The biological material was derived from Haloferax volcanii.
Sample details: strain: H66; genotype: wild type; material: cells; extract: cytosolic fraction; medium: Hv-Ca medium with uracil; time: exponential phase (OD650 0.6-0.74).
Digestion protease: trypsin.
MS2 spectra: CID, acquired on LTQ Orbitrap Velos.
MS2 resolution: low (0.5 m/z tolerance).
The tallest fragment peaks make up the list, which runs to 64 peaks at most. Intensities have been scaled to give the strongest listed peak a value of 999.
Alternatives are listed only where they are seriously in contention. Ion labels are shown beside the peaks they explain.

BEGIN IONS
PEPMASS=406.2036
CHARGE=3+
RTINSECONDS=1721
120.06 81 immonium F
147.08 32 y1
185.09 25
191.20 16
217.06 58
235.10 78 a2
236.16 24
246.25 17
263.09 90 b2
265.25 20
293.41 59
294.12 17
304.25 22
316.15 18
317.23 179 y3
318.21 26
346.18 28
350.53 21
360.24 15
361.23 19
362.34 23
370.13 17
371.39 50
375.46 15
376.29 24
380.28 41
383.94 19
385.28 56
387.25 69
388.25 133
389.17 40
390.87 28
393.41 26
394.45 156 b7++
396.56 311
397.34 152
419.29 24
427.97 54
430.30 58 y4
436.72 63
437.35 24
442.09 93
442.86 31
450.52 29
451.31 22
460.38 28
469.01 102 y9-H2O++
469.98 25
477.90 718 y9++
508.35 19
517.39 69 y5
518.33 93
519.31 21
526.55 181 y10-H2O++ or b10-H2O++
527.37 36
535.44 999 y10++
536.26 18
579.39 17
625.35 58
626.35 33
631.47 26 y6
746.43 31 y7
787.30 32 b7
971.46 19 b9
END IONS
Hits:
1. FDAHDNSLAVK	0.99
Modified residues: none | Formula: C53H81N15O18 | Mass error: +0.5 ppm | Explained intensity: 58% | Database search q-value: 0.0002 | Observed mass: 1215.589 Da